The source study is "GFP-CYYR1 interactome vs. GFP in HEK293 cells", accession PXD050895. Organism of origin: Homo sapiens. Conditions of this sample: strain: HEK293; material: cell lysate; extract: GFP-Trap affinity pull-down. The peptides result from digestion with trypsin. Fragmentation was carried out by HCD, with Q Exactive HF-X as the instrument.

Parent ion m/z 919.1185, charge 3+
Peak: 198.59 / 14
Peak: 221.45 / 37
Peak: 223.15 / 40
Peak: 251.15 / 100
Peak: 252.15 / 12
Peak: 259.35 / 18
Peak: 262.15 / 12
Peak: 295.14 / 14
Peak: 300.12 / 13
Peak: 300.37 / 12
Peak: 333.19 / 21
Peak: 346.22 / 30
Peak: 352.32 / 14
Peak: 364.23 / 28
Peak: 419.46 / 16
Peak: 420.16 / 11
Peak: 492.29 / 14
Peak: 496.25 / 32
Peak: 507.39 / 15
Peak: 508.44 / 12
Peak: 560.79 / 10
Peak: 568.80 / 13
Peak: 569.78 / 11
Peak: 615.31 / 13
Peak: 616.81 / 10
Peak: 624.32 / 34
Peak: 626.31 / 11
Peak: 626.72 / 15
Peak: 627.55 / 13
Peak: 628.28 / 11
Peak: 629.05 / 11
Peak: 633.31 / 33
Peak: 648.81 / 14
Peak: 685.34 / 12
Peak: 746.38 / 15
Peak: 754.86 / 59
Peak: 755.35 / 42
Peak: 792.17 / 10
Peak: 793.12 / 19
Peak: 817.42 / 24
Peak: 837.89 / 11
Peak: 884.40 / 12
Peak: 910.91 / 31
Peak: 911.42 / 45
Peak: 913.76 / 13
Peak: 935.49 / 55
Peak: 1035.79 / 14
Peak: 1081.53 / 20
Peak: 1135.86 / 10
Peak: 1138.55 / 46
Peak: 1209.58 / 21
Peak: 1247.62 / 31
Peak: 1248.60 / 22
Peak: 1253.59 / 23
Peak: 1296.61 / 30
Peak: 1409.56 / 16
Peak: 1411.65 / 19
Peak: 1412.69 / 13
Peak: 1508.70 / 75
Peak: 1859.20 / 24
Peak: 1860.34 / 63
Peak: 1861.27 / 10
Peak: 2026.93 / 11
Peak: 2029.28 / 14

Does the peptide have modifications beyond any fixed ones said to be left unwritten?
Modifications to report: none.

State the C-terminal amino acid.
Arginine (R)

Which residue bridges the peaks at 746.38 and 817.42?
They sit 71.04 apart, and that matches alanine (A) (residue mass 71.04).

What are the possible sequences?
1. HLIQKAEDPSQPDSAGYTALHYASR (confidence 99%)

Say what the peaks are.
| m/z | ion |
|---|---|
| 223.15 | a2 |
| 251.15 | b2 |
| 262.15 | y2 |
| 300.12 | internal DPS |
| 333.19 | y3 |
| 346.22 | b3-H2O |
| 364.23 | b3 |
| 492.29 | b4 |
| 496.25 | y4 |
| 569.78 | y10++ |
| 615.31 | b11-H2O++ |
| 624.32 | b11++ |
| 633.31 | y5 |
| 648.81 | y12++ |
| 746.38 | y6 |
| 754.86 | y14++ |
| 817.42 | y7 |
| 837.89 | b16++ |
| 910.91 | y17++ |
| 911.42 | y17++ M+1 |
| 935.49 | b8 |
| 1081.53 | y9 |
| 1138.55 | y10 |
| 1209.58 | y11 |
| 1247.62 | b11 |
| 1296.61 | y12 |
| 1411.65 | y13 |
| 1508.70 | y14 |

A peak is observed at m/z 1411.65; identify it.
Peak at m/z 1411.65, assigned y13: the last 13 residues (DSAGYTALHYASR), charge 1+.

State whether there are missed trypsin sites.
The peptide has 1, after K5.